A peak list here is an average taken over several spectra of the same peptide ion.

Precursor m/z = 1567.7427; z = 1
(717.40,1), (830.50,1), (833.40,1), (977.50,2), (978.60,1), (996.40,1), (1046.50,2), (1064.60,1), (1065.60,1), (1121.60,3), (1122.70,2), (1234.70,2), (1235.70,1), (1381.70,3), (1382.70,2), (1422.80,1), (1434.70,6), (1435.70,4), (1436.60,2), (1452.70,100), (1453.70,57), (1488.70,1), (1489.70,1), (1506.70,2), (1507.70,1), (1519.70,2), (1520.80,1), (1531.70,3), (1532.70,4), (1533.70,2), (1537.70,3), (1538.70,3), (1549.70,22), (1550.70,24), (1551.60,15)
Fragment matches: 1121.60 y(9) | 1234.70 y(10) | 1381.70 y(11) | 1452.70 y(12) | 1549.70 precursor-H2O | 1550.70 precursor-NH3 | 1122.70 y(9) isotope | 1235.70 y(10) isotope | 1382.70 y(11) isotope | 1453.70 y(12) isotope
Interpretation: DAFLGSFLYEYSR, near certain
Formula: C74H102N16O22
Share of listed intensity explained: 78%
Backbone bonds with an ion: 4 of 12
Source protein: Albumin (ALB, P02769)
Order not fixed by the main ion series: G5-R13

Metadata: The sample under study is from Bos taurus. Fragmented using CID. Fragment masses are of low resolution, good to about 0.5 m/z.